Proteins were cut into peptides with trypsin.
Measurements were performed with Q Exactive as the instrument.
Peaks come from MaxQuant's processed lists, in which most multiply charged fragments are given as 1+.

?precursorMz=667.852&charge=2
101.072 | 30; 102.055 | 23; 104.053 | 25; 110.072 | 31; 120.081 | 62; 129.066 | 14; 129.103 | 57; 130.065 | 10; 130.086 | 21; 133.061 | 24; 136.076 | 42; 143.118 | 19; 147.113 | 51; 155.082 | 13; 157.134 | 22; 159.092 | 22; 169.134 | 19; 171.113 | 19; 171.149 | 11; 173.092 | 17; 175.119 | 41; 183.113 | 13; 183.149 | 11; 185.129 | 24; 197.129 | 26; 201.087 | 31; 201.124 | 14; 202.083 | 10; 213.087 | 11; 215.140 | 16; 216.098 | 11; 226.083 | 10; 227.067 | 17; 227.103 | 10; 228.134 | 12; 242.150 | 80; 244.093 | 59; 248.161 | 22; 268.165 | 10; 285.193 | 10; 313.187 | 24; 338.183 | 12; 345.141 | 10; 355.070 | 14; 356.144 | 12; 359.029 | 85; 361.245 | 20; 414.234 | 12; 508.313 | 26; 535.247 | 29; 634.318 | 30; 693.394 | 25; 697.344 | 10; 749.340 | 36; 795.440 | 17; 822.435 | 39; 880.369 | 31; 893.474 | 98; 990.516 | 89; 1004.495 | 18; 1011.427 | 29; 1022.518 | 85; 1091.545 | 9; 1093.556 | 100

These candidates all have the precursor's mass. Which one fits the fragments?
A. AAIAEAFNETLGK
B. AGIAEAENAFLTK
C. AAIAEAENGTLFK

B
Matching the b and y ions to the spectrum gives 1 for A, 12 for B and 2 for C.

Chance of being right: 99%
Fragment assignments: 147.113 y(1) +K, 248.161 y(2) +T, 361.245 y(3) +L, 508.313 y(4) +F, 693.394 y(6) +NA, 822.435 y(7) +E, 893.474 y(8) +A, 1022.518 y(9) +E, 1093.556 y(10) +A, 129.066 b(2) +AG, 242.150 b(3) +I, 313.187 b(4) +A, 129.103 y(1)-H2O, 130.086 y(1)-NH3, 101.072 a(2), 285.193 a(4), 102.055 Imm-E, 120.081 Imm-F